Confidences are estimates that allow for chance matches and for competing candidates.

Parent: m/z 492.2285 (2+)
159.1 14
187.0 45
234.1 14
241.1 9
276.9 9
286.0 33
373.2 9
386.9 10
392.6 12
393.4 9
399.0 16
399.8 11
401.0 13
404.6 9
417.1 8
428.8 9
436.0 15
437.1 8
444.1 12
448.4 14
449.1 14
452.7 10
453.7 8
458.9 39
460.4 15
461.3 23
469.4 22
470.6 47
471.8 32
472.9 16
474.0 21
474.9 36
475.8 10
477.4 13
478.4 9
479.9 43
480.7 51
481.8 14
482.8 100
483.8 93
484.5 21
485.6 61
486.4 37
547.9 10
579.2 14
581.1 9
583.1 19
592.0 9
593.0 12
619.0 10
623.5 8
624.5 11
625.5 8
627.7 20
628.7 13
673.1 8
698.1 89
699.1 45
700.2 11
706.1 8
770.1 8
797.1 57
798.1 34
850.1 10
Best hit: DAVDFAMSK 0.98
Modified residues: none | Precursor mass error: -0.5 ppm | Measured neutral mass: 982.442 Da | Residues the ladder does not order: D1-A2, S8-K9
Identified fragments:
prec-H2O^2+: 482.8
y6: 698.1
y7: 797.1
y6 isotope: 699.1
b2: 187.0
y7 isotope: 798.1
b3: 286.0
y5: 583.1
y4: 436.0
y2: 234.1
b4: 401.0
b6: 619.0

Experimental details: Proteins were digested with trypsin. Fragmentation was carried out by CID. Fragments were measured at unit resolution, so match them within 0.5 m/z.